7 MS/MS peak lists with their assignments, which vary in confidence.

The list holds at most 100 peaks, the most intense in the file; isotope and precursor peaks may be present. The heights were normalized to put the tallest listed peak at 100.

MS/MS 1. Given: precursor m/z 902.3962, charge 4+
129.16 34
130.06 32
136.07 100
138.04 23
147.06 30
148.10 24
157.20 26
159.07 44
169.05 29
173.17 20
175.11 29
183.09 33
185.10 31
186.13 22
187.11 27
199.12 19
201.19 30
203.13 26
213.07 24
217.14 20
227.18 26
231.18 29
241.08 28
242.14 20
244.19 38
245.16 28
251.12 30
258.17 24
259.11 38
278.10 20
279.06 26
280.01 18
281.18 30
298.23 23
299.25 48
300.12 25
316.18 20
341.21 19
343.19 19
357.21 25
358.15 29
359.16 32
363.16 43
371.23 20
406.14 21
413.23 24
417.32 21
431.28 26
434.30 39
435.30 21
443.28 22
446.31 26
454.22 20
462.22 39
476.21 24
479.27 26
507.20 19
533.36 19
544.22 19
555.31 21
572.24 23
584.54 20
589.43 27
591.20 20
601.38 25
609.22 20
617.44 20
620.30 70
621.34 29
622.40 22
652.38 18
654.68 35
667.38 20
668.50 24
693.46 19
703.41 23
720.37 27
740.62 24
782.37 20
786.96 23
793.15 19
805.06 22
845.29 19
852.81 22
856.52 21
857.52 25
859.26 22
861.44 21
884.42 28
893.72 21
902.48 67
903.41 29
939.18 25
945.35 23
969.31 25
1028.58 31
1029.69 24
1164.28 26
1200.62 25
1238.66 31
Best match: unknown

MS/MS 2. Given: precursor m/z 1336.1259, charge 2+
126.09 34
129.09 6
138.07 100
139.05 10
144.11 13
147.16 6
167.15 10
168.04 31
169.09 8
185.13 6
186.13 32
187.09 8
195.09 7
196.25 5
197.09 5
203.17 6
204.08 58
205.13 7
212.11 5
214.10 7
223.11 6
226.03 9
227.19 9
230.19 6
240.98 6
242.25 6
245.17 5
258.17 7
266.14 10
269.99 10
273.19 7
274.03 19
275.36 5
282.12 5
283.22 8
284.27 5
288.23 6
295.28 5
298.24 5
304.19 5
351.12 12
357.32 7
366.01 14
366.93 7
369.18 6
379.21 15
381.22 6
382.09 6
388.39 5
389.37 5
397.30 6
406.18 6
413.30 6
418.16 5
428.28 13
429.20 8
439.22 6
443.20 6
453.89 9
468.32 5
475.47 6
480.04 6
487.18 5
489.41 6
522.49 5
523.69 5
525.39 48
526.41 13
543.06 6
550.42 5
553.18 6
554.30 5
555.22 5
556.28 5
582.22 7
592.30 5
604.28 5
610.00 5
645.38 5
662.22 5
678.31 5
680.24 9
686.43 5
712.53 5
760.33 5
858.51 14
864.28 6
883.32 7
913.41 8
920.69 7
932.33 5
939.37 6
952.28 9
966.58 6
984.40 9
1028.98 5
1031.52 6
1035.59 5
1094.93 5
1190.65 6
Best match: no peptide assigned

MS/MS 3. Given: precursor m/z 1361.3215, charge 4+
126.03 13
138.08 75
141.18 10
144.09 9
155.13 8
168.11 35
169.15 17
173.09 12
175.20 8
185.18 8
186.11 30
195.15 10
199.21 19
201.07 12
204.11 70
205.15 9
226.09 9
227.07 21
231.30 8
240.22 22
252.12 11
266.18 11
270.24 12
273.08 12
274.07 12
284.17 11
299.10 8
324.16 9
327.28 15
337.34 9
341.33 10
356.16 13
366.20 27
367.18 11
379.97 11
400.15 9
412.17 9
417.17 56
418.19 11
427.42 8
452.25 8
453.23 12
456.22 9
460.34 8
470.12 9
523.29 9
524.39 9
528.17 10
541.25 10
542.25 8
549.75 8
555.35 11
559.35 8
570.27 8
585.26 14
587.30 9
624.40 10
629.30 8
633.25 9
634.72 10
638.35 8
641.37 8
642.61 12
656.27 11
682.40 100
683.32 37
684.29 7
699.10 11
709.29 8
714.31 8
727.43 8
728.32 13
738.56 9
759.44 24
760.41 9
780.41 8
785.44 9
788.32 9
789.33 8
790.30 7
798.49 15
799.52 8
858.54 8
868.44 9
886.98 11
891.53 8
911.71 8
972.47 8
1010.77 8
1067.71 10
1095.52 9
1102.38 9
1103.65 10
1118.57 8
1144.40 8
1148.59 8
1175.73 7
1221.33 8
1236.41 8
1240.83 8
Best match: not identified

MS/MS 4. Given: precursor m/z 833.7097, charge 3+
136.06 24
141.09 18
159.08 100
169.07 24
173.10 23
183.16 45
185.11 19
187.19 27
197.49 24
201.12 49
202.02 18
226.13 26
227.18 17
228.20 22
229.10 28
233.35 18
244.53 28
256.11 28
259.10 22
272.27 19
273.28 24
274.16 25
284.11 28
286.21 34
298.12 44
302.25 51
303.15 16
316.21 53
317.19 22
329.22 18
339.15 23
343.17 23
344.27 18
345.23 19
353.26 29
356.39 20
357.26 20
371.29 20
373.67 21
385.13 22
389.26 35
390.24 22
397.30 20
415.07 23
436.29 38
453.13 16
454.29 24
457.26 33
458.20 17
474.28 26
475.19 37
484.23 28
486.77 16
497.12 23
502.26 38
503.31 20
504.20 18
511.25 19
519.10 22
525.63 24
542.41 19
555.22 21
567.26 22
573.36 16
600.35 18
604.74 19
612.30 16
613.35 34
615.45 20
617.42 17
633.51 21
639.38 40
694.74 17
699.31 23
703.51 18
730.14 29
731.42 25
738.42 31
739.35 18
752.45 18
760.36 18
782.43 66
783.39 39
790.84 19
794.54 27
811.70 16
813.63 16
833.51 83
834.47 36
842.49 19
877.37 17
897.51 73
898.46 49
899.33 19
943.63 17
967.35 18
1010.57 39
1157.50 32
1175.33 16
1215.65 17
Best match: unknown

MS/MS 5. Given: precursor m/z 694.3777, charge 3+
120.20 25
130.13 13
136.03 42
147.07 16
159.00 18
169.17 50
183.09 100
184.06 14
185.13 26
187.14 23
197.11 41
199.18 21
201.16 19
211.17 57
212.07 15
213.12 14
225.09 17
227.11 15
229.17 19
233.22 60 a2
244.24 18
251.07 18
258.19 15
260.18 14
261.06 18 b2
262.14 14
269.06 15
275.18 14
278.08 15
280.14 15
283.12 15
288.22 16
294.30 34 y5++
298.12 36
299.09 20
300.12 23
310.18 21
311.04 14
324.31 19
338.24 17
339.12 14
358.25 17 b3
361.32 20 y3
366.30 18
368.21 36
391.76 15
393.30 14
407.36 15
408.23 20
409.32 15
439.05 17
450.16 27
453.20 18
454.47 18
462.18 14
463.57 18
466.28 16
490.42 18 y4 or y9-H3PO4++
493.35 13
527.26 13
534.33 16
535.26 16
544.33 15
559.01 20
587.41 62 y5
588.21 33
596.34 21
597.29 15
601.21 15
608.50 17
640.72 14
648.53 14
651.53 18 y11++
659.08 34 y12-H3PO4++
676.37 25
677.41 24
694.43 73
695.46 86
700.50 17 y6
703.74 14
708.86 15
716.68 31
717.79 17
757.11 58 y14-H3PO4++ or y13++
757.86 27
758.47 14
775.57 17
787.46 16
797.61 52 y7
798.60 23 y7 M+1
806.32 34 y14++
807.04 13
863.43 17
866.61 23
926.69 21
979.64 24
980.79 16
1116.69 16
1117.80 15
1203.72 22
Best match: FLPLPVLSHLS(+79.97)PLPEVSR
Estimated confidence: high, 98%
Molecular formula: C95H154N23O27P
Calculated monoisotopic mass: 2080.1122 Da
Source protein: Histone-lysine N-methyltransferase 2D (Kmt2d, Q6PDK2)
Organism: Mus musculus

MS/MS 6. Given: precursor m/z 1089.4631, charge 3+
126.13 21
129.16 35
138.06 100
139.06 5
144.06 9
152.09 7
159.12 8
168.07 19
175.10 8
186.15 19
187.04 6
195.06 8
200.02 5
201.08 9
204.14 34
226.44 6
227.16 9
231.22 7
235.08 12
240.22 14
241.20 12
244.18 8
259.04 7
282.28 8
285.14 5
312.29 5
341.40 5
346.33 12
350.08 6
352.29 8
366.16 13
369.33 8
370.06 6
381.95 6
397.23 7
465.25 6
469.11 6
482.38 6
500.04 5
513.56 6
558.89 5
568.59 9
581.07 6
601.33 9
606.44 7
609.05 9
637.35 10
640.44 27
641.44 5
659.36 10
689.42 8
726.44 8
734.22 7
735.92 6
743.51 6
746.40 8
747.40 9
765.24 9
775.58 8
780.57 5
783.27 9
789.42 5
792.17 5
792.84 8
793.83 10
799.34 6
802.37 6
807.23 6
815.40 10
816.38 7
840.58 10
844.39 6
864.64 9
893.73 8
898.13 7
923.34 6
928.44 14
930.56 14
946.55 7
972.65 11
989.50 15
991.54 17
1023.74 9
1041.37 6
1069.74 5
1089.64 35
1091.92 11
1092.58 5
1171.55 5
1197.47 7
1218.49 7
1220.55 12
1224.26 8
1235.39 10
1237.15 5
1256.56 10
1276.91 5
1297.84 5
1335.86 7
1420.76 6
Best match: unassigned

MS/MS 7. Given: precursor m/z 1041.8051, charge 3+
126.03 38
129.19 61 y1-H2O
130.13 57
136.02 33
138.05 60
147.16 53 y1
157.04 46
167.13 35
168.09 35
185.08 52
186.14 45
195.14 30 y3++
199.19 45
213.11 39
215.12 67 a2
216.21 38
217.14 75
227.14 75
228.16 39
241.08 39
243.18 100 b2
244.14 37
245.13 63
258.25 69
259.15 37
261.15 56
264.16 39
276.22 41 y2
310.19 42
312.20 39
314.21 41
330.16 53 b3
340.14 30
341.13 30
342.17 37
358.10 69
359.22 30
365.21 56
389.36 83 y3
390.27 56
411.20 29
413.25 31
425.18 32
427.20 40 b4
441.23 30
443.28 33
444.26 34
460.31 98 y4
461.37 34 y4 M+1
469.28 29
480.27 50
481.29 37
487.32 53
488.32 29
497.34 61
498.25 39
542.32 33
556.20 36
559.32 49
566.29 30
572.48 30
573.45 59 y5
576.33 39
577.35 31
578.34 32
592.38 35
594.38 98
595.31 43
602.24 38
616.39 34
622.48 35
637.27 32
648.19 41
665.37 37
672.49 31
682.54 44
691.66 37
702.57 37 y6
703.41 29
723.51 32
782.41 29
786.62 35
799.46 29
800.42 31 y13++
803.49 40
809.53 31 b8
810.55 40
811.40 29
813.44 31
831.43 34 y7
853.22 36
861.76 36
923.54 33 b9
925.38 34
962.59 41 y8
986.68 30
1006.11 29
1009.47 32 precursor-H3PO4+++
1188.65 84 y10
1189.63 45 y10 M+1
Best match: LESPPPSTNPFLEDETT(+79.97)PEMEELALEK
Estimated confidence: medium, 75%
Other possibilities: LESPPPSTNPFLEDET(+79.97)TPEMEELALEK (very low, 20%)
Source protein: Vacuolar protein sorting-associated protein 53 homolog (Vps53, Q8CCB4)
Organism: Mus musculus

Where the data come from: The sample analysed here came from Mus musculus. Instrument | Orbitrap Fusion Lumos. Fragment masses are of low resolution, good to about 0.5 m/z.